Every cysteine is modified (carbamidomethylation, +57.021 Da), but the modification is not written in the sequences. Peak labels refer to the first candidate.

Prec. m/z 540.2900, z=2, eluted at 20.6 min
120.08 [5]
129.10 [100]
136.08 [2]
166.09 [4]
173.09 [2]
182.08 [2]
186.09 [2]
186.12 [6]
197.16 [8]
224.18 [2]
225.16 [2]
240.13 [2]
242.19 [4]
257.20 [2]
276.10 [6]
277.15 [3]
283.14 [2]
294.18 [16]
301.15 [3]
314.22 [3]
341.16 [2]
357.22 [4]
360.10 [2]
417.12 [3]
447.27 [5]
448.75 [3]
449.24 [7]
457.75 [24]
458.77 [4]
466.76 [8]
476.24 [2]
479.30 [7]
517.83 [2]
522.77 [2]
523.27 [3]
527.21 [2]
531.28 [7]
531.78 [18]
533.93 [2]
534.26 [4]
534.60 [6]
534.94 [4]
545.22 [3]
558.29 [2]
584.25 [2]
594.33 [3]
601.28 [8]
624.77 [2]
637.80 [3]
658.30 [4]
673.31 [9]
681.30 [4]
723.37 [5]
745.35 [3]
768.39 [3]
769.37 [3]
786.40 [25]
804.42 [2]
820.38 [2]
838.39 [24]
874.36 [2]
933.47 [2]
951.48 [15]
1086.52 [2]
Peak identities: y(1) at 166.09; y(2) at 294.18; y(4) at 479.30; y(5) at 594.33; y(6) at 723.37; y(7) at 838.39; y(8) at 951.48; y(8)++ at 476.24; b(2) at 242.19; b(3) at 357.22; b(5) at 601.28; b(6) at 658.30; b(7) at 786.40; b(8)++ at 457.75; y(2)-NH3 at 277.15; y(7)-H2O at 820.38; y(8)-H2O at 933.47; b(2)-H2O at 224.18; b(2)-NH3 at 225.16; b(5)-NH3 at 584.25; b(7)-H2O at 768.39; b(7)-NH3 at 769.37; b(8)-H2O++ at 448.75; b(8)-NH3++ at 449.24; precursor-H2O++ at 531.28; precursor-NH3++ at 531.78; internal GK at 186.12; internal KK at 257.20; internal DGK at 301.15; internal GKK at 314.22; internal DED at 360.10; internal DEDG at 417.12; immonium F at 120.08
Sequence: KIDEDGKKF
Match confidence: 99%
Other candidates: none
Mass error: -0.4 ppm
Share of listed intensity explained: 52%
Neutral mass: 1078.565 Da
Residues whose order the peaks leave open: none

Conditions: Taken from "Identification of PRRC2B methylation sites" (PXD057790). Sample source (organism): Homo sapiens. Recorded for this sample: strain: HEK 293T; extract: chymotrypsin digest. Enzymatic digestion was performed using chymotrypsin. The instrument in this experiment was Q Exactive; ions were fragmented by HCD.